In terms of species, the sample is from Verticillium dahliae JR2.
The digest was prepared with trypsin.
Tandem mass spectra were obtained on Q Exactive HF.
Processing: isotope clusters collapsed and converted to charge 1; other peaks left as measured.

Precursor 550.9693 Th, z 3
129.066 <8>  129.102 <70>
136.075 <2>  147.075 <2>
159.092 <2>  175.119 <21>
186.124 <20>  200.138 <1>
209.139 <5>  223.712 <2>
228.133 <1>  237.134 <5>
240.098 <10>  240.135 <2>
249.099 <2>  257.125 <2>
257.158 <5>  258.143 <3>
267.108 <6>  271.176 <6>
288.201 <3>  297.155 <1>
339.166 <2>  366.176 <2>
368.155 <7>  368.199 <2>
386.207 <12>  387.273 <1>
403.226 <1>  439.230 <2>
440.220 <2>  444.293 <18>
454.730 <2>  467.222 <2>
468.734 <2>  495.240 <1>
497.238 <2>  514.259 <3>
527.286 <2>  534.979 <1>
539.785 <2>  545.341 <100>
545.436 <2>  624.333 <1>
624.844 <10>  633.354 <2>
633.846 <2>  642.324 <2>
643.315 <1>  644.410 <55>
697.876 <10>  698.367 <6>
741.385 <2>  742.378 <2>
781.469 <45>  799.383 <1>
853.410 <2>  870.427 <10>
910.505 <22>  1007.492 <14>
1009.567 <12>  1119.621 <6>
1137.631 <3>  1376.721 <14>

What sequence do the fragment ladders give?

The 3+ precursor at m/z 550.9693 corresponds to a neutral mass of 1649.886 Da.

y series, read from the C-terminus, starting from water plus a proton (19.018):
y1 175.119: +156.101 = R
y2 288.201: +113.082 = L/I
y3 387.273: +99.072 = V
y4 444.293: +57.020 = G
y5 545.341: +101.048 = T
y6 644.410: +99.069 = V
y7 781.469: +137.059 = H
y8 910.505: +129.036 = E
y9 1009.567: +99.062 = V
y10 1137.631: +128.064 = Q
Spacing between the final y ion and MH+: 513.26 = a gap that this step does not resolve

Take a proton (1.007) as the start and read the b series from the N-terminus:
b ion 129.066: +128.059 = possibly Q, or A + G
b ion 257.158: +128.092 = K
b ion 386.207: +129.049 = E
b ion 514.259: +128.052 = Q
b ion 642.324: +128.065 = Q
b ion 741.385: +99.061 = V
b ion 870.427: +129.042 = E
b ion 1007.492: +137.065 = H

Reading, N- to C-terminus: [gap 128.059]KEQQVEHVTGVLR (unresolved stretches are given as masses). L is written for L/I.

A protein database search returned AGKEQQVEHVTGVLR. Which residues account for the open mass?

AG accounts for the 128.059 gap (calc. 128.059).
Whole peptide: calculated 1649.885 Da, measured 1649.886.

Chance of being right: 0.99
Peak assignments: b2 129.066, y1 175.119, int. GK 186.124, int. QV-CO 200.138, int. HV-CO 209.139, int. QV 228.133, int. HV 237.134, b3-NH3 240.135, int. EH-H2O 249.099, int. QQ 257.125, b3 257.158, int. KE 258.143, int. EH 267.108, y2-NH3 271.176, y2 288.201, int. VEH 366.176, b4-H2O 368.199, b4 386.207, y3 387.273, y4 444.293, int. EHVT 467.222, b9-H2O++ 495.240, b5-NH3 497.238, b5 514.259, y14+++ 527.286, y5 545.341, y11-NH3++ 624.844, y11++ 633.354, b6 642.324, y6 644.410, y12++ 697.876, b7 741.385, y7 781.469, b8-NH3 853.410, b8 870.427, y8 910.505, b9 1007.492, y9 1009.567, y10-H2O 1119.621, y10 1137.631, y12-H2O 1376.721